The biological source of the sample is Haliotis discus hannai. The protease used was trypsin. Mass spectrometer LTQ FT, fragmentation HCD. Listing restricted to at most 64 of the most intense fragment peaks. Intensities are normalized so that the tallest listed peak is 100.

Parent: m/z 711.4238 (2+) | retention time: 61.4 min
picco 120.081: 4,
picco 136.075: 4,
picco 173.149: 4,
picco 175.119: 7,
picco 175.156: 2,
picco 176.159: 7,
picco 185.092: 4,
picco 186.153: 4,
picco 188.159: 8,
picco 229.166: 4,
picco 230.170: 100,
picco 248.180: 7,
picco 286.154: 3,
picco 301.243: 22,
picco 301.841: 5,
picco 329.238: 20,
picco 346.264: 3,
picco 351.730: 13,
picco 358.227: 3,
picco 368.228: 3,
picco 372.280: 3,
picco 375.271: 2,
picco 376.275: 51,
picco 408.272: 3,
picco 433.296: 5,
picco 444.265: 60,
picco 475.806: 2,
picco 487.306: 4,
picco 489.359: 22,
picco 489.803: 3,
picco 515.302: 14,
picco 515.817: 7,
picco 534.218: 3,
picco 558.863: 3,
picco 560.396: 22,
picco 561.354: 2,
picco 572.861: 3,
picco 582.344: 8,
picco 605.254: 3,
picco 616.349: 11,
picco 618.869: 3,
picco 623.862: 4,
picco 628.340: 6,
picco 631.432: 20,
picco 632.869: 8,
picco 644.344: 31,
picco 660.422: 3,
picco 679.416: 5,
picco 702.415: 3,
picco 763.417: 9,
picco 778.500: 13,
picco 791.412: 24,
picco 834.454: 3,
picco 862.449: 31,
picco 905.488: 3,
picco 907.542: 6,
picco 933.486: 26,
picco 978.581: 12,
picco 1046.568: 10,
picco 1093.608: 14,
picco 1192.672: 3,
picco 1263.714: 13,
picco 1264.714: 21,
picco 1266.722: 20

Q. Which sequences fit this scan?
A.
  [+229.1629]-VN[+0.9840]AEFAALK[+229.1629]	0.99

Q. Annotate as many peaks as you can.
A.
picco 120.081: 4 imm. F,
picco 136.075: 4 ?,
picco 173.149: 4 ?,
picco 175.119: 7 ?,
picco 175.156: 2 ?,
picco 176.159: 7 ?,
picco 185.092: 4 ?,
picco 186.153: 4 ?,
picco 188.159: 8 ?,
picco 229.166: 4 ?,
picco 230.170: 100 tag ion,
picco 248.180: 7 ?,
picco 286.154: 3 ?,
picco 301.243: 22 a1,
picco 301.841: 5 ?,
picco 329.238: 20 b1,
picco 346.264: 3 ?,
picco 351.730: 13 ?,
picco 358.227: 3 ?,
picco 368.228: 3 ?,
picco 372.280: 3 ?,
picco 375.271: 2 ?,
picco 376.275: 51 y1,
picco 408.272: 3 ?,
picco 433.296: 5 ?,
picco 444.265: 60 b2,
picco 475.806: 2 ?,
picco 487.306: 4 a3,
picco 489.359: 22 y2,
picco 489.803: 3 ?,
picco 515.302: 14 b3,
picco 515.817: 7 ?,
picco 534.218: 3 ?,
picco 558.863: 3 ?,
picco 560.396: 22 y3,
picco 561.354: 2 ?,
picco 572.861: 3 ?,
picco 582.344: 8 ?,
picco 605.254: 3 ?,
picco 616.349: 11 a4,
picco 618.869: 3 ?,
picco 623.862: 4 ?,
picco 628.340: 6 ?,
picco 631.432: 20 y4,
picco 632.869: 8 ?,
picco 644.344: 31 b4,
picco 660.422: 3 ?,
picco 679.416: 5 ?,
picco 702.415: 3 prec-H2O++,
picco 763.417: 9 a5,
picco 778.500: 13 y5,
picco 791.412: 24 b5,
picco 834.454: 3 a6,
picco 862.449: 31 b6,
picco 905.488: 3 a7,
picco 907.542: 6 y6,
picco 933.486: 26 b7,
picco 978.581: 12 y7,
picco 1046.568: 10 b8,
picco 1093.608: 14 y8,
picco 1192.672: 3 ?,
picco 1263.714: 13 ?,
picco 1264.714: 21 ?,
picco 1266.722: 20 ?

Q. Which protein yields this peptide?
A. Paramyosin (A0A286QYA2), residues 286 to 294.